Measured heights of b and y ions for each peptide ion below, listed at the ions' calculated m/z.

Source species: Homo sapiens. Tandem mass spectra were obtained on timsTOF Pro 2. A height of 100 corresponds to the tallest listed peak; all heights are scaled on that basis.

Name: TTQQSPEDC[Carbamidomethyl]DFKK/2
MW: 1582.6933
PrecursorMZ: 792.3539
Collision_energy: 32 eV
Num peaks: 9
275.2078 55 y2
459.2198 52 b4
546.2518 60 b5
697.3338 83 y5
887.3741 100 b8
941.4033 84 y7
1038.4561 54 y8
1125.4882 58 y9
1253.5466 79 y10

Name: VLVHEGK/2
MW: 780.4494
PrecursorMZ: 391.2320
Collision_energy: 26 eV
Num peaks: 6
213.1598 65 b2
333.1768 84 y3
470.2358 74 y4
569.3042 100 y5
578.3297 58 b5
682.3882 74 y6

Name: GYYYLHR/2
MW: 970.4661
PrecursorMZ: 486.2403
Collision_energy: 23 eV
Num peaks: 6
312.1779 59 y2
384.1554 48 b3
425.2619 67 y3
588.3253 100 y4
660.3028 36 b5
751.3886 48 y5

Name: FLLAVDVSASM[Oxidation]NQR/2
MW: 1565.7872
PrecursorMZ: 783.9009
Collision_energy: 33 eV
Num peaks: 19
261.1598 78 b2
374.2438 100 b3
445.2809 71 b4
544.3494 58 b5
564.2559 46 y4
651.2879 57 y5
659.3763 79 b6
722.3250 54 y6
758.4447 44 b7
809.3571 76 y7
845.4767 44 b8
908.4254 62 y8
916.5139 32 b9
1003.5459 46 b10
1023.4524 69 y9
1122.5208 33 y10
1193.5579 21 y11
1264.6241 51 b12
1306.6420 33 y12

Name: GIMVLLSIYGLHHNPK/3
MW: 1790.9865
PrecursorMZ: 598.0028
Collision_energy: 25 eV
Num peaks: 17
302.1533 64 b3
358.2085 35 y3
401.2217 39 b4
401.7196 58 y7²⁺
483.2512 24 y8²⁺
514.3058 41 b5
539.7933 31 y9²⁺
583.3093 61 y10²⁺
627.3898 24 b6
632.3263 23 y5
639.8513 42 y11²⁺
696.3933 41 y12²⁺
745.9276 86 y13²⁺
802.4318 30 y7
811.4478 100 y14²⁺
965.4952 37 y8
1165.6113 29 y10

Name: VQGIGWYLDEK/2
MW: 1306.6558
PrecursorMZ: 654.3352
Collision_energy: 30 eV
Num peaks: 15
228.1343 93 b2
276.1554 88 y2
285.1557 73 b3
391.1823 94 y3
398.2398 73 b4
455.2613 52 b5
504.2664 76 y4
667.3297 90 y5
804.4039 60 b7
853.4091 76 y6
910.4305 63 y7
1023.5146 66 y8
1032.5149 75 b9
1080.5360 100 y9
1208.5946 39 y10

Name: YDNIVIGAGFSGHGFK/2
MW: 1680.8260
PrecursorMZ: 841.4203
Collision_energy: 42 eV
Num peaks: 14
351.2027 83 y3
393.1405 90 b3
506.2245 59 b4
605.2930 69 b5
632.3151 56 y6
718.3770 73 b6
775.3985 62 b7
779.3835 66 y7
836.4050 50 y8
903.4570 90 b9
907.4421 43 y9
964.4636 100 y10
1077.5476 78 y11
1176.6160 74 y12

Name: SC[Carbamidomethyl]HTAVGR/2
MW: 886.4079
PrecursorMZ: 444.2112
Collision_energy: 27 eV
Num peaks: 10
232.1404 64 y2
331.2088 76 y3
385.1289 36 b3
402.2459 66 y4
486.1765 70 b4
503.2936 100 y5
557.2137 47 b5
640.3525 51 y6
713.3035 33 b7
800.3832 35 y7

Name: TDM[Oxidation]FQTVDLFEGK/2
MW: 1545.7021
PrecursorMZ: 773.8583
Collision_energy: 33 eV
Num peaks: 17
333.1768 51 y3
364.1173 66 b3
480.2453 98 y4
511.1857 67 b4
593.3293 44 y5
639.2443 60 b5
708.3563 100 y6
740.2920 45 b6
807.4247 49 y7
839.3604 38 b7
908.4724 62 y8
954.3873 48 b8
1036.5310 100 y9
1067.4714 49 b9
1183.5994 52 y10
1214.5398 41 b10
1330.6348 4 y11

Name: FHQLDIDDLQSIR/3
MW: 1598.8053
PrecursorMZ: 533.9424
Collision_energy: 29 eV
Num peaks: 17
285.1346 30 b2
321.1557 33 b5²⁺
375.2350 49 y3
413.1932 25 b3
435.2112 42 b7²⁺
503.2936 70 y4
526.2772 41 b4
616.3777 43 y5
641.3042 100 b5
731.4046 44 y6
754.3882 6 b6
846.4316 44 y7
869.4152 26 b7
959.5156 8 y8
984.4421 26 b8
1074.5426 21 y9
1097.5262 11 b9

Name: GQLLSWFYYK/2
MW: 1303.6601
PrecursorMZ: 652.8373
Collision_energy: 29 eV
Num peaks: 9
299.1714 93 b3
310.1761 67 y2
412.2554 99 b4
473.2395 73 y3
620.3079 73 y4
806.3872 83 y5
893.4192 84 y6
1006.5033 100 y7
1119.5874 49 y8

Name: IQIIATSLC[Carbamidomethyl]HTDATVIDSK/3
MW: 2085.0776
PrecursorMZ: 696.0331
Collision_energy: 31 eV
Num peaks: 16
234.1448 37 y2
242.1499 42 b2
355.2340 51 b3
468.3181 38 b4
561.3243 25 y5
640.4028 33 b6
662.3719 16 y6
723.8483 61 y13²⁺
774.3721 32 y14²⁺
809.8907 55 y15²⁺
866.4327 65 y16²⁺
922.9747 100 y17²⁺
949.4836 8 y9
987.0040 19 y18²⁺
1086.5426 18 y10
1246.5732 4 y11

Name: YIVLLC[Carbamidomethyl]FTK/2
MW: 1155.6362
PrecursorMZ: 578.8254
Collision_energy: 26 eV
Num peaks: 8
277.1547 45 b2
376.2231 72 b3
555.2595 45 y4
602.3912 44 b5
668.3436 100 y5
781.4277 83 y6
880.4961 52 y7
993.5801 49 y8

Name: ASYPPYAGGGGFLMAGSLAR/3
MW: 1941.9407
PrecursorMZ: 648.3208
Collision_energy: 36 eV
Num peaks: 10
503.2936 91 y5
574.3307 98 y6
679.3086 75 b6
705.3712 100 y7
750.3457 47 b7
811.4114 87 y17²⁺
818.4553 80 y8
978.4316 56 b11
1079.5667 79 y11
1193.6095 11 y13